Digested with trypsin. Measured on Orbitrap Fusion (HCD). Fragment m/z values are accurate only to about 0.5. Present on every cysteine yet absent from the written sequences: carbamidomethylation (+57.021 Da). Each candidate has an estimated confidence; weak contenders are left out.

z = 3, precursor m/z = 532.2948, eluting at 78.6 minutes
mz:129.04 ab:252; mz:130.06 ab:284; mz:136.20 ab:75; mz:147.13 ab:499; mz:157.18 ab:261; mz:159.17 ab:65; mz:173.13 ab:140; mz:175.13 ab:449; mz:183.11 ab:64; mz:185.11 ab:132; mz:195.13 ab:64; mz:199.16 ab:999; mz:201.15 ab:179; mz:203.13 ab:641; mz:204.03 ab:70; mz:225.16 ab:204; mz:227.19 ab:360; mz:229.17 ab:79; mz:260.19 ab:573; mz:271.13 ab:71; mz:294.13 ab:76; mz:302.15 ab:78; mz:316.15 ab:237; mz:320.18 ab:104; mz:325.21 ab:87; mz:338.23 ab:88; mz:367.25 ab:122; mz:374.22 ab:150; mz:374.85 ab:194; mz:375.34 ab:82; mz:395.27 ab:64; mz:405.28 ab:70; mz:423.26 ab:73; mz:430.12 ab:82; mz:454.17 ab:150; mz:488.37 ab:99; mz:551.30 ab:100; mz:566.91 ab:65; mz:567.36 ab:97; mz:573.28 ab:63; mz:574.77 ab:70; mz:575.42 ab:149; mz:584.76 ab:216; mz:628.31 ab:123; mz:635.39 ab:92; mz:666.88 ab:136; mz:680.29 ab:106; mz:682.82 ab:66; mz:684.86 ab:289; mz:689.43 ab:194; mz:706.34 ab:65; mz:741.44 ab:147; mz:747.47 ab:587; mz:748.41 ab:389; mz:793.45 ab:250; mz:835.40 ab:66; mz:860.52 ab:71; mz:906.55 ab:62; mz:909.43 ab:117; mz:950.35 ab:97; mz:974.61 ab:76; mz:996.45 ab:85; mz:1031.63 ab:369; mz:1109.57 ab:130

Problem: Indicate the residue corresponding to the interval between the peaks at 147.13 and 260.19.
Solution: Between the peaks lies a gap of 113.06, matching leucine or isoleucine (L/I), for which the residue mass is 113.08.

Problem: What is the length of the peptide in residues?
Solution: Length: 15 residues.

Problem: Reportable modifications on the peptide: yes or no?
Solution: No, nothing to report.

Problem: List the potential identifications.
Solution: LLLSHGGDINSLDIK
How sure: confident

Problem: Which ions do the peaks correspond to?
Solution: 147.13: y1 +K, 260.19: y2 +I, 488.37: y4 +LD, 575.42: y5 +S, 689.43: y6 +N, 974.61: y9 +GDI, 1031.63: y10 +G, 584.76: y11++ +H, 628.31: y12++ +S, 684.86: y13++ +L, 741.44: y14++ +L, 227.19: b2 +LL, 793.45: b8, 906.55: b9 +I, 454.17: b9++, 129.04: y1-H2O, 130.06: y1-NH3, 199.16: a2

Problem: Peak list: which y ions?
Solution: y1, y2, y4, y5, y6, y9, y10, y11, y12, y13 and y14.

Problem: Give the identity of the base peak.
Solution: The peak at m/z 199.16 is assigned to a2, which represents the first 2 residues (LL), charge 1+, minus CO.